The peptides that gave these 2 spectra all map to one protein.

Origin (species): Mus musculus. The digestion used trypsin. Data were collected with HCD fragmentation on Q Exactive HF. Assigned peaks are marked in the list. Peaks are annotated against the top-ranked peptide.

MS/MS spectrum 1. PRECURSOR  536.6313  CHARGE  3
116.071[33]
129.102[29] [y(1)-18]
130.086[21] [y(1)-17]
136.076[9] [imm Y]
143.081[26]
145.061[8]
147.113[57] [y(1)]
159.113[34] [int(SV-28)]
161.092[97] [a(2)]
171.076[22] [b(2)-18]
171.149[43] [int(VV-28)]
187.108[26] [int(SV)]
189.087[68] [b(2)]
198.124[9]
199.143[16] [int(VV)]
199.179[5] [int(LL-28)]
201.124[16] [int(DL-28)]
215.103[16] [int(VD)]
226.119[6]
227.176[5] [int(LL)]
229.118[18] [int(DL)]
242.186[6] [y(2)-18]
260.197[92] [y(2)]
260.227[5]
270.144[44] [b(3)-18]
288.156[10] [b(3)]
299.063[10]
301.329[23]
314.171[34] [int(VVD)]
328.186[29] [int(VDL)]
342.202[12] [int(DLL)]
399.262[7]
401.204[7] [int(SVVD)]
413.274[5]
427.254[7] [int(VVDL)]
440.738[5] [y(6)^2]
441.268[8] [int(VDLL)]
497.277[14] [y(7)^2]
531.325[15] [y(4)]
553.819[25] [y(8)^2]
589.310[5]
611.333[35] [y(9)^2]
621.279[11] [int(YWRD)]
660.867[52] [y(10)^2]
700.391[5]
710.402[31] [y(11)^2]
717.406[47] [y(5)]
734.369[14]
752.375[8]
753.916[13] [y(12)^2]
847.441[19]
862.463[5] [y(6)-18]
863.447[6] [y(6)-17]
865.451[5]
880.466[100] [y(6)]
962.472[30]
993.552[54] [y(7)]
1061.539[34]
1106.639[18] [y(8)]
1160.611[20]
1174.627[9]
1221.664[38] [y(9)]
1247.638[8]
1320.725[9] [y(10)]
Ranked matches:
1. TSVVDLLYWRDIK: 99%

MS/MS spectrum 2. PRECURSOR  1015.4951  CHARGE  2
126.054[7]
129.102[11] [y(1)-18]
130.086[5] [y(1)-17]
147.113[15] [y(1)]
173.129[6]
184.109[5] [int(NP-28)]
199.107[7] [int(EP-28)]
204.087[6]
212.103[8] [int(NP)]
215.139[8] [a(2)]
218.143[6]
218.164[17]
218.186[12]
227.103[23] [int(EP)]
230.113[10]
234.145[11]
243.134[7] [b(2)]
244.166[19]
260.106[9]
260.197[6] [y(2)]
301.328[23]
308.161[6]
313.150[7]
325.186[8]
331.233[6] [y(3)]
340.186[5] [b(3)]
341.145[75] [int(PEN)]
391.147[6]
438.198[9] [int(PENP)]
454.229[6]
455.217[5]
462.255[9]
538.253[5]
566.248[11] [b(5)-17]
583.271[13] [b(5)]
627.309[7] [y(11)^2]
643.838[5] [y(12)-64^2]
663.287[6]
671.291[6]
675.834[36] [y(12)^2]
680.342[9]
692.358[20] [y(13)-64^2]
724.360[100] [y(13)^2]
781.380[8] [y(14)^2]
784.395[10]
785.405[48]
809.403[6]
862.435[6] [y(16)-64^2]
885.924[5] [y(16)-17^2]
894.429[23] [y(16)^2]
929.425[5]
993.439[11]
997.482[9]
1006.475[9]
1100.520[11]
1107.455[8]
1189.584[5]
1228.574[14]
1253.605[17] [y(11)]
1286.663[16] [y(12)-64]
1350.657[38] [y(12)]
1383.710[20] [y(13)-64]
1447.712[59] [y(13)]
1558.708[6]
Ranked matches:
1. LEPENPPPYEEAM(ox)SVALK: 99%

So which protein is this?
Reticulon-4 (Rtn4, Q99P72).

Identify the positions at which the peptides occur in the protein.
LEPENPPPYEEAMSVALK (630-647), TSVVDLLYWRDIK (973-985).

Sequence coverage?
31 of 1162 residues (3%).